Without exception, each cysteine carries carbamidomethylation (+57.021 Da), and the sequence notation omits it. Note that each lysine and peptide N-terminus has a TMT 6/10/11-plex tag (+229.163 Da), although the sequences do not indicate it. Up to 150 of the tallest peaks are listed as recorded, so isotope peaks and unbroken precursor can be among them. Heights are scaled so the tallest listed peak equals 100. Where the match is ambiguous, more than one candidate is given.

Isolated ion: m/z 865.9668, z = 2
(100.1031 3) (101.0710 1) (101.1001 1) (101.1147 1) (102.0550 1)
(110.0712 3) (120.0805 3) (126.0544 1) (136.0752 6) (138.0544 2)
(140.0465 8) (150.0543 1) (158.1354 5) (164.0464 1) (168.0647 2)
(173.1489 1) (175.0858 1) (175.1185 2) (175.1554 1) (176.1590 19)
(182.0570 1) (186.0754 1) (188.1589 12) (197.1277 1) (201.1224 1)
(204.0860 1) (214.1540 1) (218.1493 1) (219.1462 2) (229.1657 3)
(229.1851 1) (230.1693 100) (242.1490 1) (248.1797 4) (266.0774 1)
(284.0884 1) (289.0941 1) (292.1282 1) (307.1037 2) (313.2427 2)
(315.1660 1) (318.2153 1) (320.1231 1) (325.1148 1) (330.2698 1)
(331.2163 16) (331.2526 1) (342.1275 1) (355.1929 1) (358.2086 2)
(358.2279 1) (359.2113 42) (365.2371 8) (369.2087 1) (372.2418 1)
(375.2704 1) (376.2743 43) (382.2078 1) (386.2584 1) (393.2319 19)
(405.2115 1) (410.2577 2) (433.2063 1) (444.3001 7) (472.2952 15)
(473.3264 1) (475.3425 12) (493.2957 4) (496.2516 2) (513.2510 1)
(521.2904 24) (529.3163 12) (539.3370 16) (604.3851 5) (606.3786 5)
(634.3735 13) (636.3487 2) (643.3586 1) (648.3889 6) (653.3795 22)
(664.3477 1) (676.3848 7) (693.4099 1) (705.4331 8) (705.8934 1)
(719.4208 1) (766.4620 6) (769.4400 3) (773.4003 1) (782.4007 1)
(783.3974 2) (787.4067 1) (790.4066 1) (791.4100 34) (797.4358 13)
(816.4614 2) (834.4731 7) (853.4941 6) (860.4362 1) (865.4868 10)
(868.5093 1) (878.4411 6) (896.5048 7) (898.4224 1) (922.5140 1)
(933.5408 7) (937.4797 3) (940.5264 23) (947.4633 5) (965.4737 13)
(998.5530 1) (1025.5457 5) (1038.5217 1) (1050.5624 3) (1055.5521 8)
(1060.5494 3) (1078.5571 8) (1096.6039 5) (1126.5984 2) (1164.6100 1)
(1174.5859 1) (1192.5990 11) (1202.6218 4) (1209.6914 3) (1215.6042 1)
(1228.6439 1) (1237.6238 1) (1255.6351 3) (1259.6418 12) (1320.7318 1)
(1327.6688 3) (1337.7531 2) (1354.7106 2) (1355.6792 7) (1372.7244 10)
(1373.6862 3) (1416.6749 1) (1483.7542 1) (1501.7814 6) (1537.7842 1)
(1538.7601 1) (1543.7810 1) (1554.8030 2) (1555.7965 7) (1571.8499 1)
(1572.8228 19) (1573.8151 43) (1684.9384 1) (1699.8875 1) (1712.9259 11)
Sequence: ELGFDSSINYK
Conf.: high, 90%
Modifications: only the fixed ones | Theoretical neutral mass: 1729.9292 Da | Error: -5.9 ppm | Share of listed intensity explained: 54% | Bonds covered: 10 of 10 | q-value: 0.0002 | Order not fixed by the main ion series: none
Ion assignments: immonium E (102.06) | immonium F (120.08) | immonium Y (136.08) | int(SI) (201.12) | tag ion (230.17) | int(SIN) (315.17) | int(GFD) (320.12) | a1 (331.22) | b1 (359.21) | y1 (376.27) | int(LGFD) (433.21) | a2 (444.30) | b2 (472.30) | b3 (529.32) | y2 (539.34) | y3-NH3 (636.35) | a4 (648.39) | y3 (653.38) | b4 (676.38) | y4 (766.46) | b5-H2O (773.40) | b5 (791.41) | y5 (853.49) | b6-H2O (860.44) | b6 (878.44) | y6-H2O (922.51) | a7 (937.48) | y6 (940.53) | b7-H2O (947.46) | b7 (965.47) | y7-NH3 (1038.52) | a8 (1050.56) | y7 (1055.55) | b8-H2O (1060.55) | b8 (1078.56) | a9 (1164.61) | b9-H2O (1174.59) | b9 (1192.60) | y8 (1202.62) | y9 (1259.64) | y10-H2O (1354.71) | y10 (1372.72)

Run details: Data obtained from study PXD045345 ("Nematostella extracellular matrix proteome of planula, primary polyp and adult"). Sample: Nematostella vectensis. Conditions of this sample: material: decellularized mesoglea (extracellular matrix). Proteins were cut into peptides with trypsin. Note that the instrument was Q Exactive.